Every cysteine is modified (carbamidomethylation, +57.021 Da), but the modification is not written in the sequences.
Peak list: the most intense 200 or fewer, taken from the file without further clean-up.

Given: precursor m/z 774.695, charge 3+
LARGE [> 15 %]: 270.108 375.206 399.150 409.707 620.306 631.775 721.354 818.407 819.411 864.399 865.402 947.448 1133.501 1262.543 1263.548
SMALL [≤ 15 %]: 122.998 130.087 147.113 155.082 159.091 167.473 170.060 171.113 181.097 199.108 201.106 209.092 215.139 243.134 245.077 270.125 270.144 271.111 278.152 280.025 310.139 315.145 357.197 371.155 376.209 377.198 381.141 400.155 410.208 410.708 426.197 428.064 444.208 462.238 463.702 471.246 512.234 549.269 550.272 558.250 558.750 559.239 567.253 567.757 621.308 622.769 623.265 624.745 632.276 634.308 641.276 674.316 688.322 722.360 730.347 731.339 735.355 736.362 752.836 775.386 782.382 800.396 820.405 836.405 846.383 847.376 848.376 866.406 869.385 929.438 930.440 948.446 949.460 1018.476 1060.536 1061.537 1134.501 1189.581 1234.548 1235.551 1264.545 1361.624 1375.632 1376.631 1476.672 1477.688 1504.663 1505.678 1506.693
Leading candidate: WQRYTEPGDELEPTASSPMK (firm, 99%)
Chemical formula: C101H152N26O35S
Theoretical neutral mass: 2321.0634 Da
Intensity explained: 91%
Backbone bonds with an ion: 18 of 19
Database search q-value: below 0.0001
Measured neutral mass: 2321.063 Da
Residues the ladder does not order: W1-Q2
Interpreted peaks: 130.09 = y1-NH3, 147.11 = y1, 155.08 = internal PG, 159.09 = immonium W, 171.11 = internal PT-CO, 181.10 = internal PT-H2O, 199.11 = internal PT, 215.14 = internal EL-CO, 243.13 = internal EL, 245.08 = internal DE, 270.11 = internal PGD, 270.14 = internal PTA, 271.11 = internal PGD isotope, 278.15 = y2, 315.15 = b2, 357.20 = y3-H2O, 375.21 = y3, 376.21 = y3 isotope, 399.15 = internal EPGD, 400.16 = internal EPGD isotope, 409.71 = y8++, 410.21 = y8++ isotope, 410.71 = y8++ 2nd isotope, 444.21 = internal PTASS, 462.24 = y4, 471.25 = b3, 512.23 = internal PGDEL, 549.27 = y5, 550.27 = y5 isotope, 558.25 = b9-H2O++, 558.75 = b9-H2O++ isotope, 567.25 = b9++, 567.76 = b9++ isotope, 620.31 = y6, 621.31 = y6 isotope, 622.77 = b10-H2O++, 623.27 = b10-H2O++ isotope, 631.78 = b10++, 632.28 = b10++ isotope, 634.31 = b4, 641.28 = internal PGDELE, 688.32 = b11++, 721.35 = y7, 722.36 = y7 isotope, 735.36 = b5, 736.36 = b5 isotope, 752.84 = b12++, 800.40 = y8-H2O, 818.41 = y8, 819.41 = y8 isotope, 836.41 = a6, 846.38 = b6-H2O, 847.38 = b6-NH3, 848.38 = b6-NH3 isotope, 864.40 = b6, 865.40 = b6 isotope, 866.41 = b6 2nd isotope, 929.44 = y9-H2O, 930.44 = y9-H2O isotope, 947.45 = y9, 948.45 = y9 isotope, 1018.48 = b8, 1060.54 = y10, 1061.54 = y10 isotope, 1133.50 = b9, 1134.50 = b9 isotope, 1189.58 = y11, 1234.55 = a10, 1235.55 = a10 isotope, 1262.54 = b10, 1263.55 = b10 isotope, 1264.55 = b10 2nd isotope, 1361.62 = y13, 1375.63 = b11, 1376.63 = b11 isotope, 1476.67 = a12, 1477.69 = a12 isotope, 1504.66 = b12, 1505.68 = b12 isotope, 1506.69 = b12 2nd isotope

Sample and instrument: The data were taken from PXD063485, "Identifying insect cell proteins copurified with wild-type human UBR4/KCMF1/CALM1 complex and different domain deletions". Species sampled: Trichoplusia ni. Human UBR4/KCMF1/CALM1 E4 ubiquitin ligase complexes (wild type and deletions of the KCMF1 ZZ-DZB domain, the UBR4 BS2 domain or the UBR4 UBL domain) were purified from insect cells. LC-MS identified insect proteins that copurify with the complexes, looking for proteins lost on domain deletion. Digests with three proteases were used to map the native N-termini of the copurified proteins. Each run is a combined search result covering several complex variants. Sample conditions: strain: High Five cells; material: purified recombinant human UBR4/KCMF1/CALM1 complex with copurified insect proteins; extract: HisTrap affinity and size-exclusion purification. Digestion protease: trypsin. The measurements used Orbitrap Exploris 480 as the mass spectrometer and HCD for fragmentation.